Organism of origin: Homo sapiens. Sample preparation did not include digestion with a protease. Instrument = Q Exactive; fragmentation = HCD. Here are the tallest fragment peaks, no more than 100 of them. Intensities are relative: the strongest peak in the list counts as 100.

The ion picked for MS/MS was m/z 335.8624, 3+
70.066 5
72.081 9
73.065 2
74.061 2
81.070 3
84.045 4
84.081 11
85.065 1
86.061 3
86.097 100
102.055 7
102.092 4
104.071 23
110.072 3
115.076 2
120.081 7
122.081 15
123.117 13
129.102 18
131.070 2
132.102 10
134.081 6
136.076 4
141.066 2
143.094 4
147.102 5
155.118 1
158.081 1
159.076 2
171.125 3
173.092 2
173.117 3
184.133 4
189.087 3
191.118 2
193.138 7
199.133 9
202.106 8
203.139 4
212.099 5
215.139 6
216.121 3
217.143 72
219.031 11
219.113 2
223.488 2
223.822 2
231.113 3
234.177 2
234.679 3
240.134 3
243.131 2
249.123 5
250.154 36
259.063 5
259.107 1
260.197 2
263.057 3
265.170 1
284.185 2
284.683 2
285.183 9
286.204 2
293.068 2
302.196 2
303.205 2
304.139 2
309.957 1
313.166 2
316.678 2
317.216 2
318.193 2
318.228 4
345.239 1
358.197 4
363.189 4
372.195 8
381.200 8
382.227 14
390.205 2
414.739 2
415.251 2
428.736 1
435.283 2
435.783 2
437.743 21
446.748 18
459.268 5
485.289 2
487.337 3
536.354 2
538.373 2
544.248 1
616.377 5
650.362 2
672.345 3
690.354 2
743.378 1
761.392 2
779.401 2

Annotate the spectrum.
y1: 132.102
y2: 203.139
y4: 487.337
y5: 616.377
y6++: 382.227
y7++: 446.748
b2: 243.131
b3: 390.205
b7++: 437.743
b3-H2O: 372.195
b7-H2O++: 428.736
a2: 215.139
imm E-H2O: 84.045
imm K-NH3: 84.081
imm L/I: 86.097
imm E: 102.055
imm F: 120.081

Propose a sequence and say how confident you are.
IEFERKAL
Confidence: confident
Also possible: -

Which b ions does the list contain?
b2, b3 and b7.

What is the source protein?
Putative RNA polymerase II subunit B1 CTD phosphatase RPAP2 (RPAP2, Q8IXW5), residues 52 to 59.